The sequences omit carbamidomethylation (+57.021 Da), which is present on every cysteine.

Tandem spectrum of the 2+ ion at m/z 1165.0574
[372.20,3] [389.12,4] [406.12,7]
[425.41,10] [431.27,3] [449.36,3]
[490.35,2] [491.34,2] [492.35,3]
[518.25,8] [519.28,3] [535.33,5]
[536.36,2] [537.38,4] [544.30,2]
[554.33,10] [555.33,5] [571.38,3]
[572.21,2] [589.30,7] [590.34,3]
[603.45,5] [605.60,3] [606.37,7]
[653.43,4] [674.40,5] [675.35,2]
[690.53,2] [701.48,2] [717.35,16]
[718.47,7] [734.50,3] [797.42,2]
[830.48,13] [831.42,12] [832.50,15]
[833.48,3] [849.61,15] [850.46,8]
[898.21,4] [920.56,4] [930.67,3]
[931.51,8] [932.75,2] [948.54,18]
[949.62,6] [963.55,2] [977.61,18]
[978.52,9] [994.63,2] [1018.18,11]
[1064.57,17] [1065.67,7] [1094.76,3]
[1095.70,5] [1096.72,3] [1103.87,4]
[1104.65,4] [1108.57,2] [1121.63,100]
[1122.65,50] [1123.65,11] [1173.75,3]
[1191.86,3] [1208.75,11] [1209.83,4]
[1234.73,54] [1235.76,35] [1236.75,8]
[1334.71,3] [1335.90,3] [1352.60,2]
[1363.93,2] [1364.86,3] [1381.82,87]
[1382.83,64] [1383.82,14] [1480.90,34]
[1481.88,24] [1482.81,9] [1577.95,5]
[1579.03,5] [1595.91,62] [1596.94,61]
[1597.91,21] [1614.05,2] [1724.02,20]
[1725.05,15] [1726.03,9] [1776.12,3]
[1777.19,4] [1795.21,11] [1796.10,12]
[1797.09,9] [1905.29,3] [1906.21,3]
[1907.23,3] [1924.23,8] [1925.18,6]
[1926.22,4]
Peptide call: NYQEAKDVFLGSFLYEYSR, 99%
Modified residues: none
Chemical formula: C108H153N25O33
Explained intensity: 77%
Backbone bonds with an ion: 12 of 18
Observed mass: 2328.100 Da
Order not fixed by the main ion series: N1-E4, L14-Y15, Y17-R19
Ion assignments: 425.41: y3, 554.33: y4, 830.48: y6, 977.61: y7, 1064.57: y8, 1121.63: y9, 1234.73: y10, 1381.82: y11, 1480.90: y12, 1595.91: y13, 1724.02: y14, 1795.21: y15, 898.21: y15^2, 535.33: b4, 606.37: b5, 734.50: b6, 849.61: b7, 948.54: b8, 1095.70: b9, 1208.75: b10, 1776.12: b15, 537.38: y4-NH3, 1104.65: y9-NH3, 1364.86: y11-NH3, 1577.95: y13-H2O, 518.25: b4-NH3, 589.30: b5-NH3, 832.50: b7-NH3, 930.67: b8-H2O, 931.51: b8-NH3, 1334.71: b12-H2O, 920.56: a8, 717.35: y5 or b6-NH3, 519.28: b4-NH3+i, 555.33: y4+i, 590.34: b5-NH3+i, 833.48: b7-NH3+i, 850.46: b7+i, 949.62: b8+i, 978.52: y7+i, 1065.67: y8+i, 1096.72: b9+i, 1122.65: y9+i, 1209.83: b10+i, 1235.76: y10+i, 1382.83: y11+i, 1579.03: y13-H2O+i, 1596.94: y13+i, 1725.05: y14+i, 1796.10: y15+i

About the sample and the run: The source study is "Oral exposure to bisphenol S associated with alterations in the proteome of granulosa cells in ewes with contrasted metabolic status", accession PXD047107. Sample species: Ovis aries. Sample details: strain: Ile-de-France; material: granulosa cells from preovulatory follicles; fraction: gel band 1. Digestion protease: trypsin. What were the spectra measured on? LTQ Orbitrap Velos. MS2 resolution: low (0.5 m/z tolerance).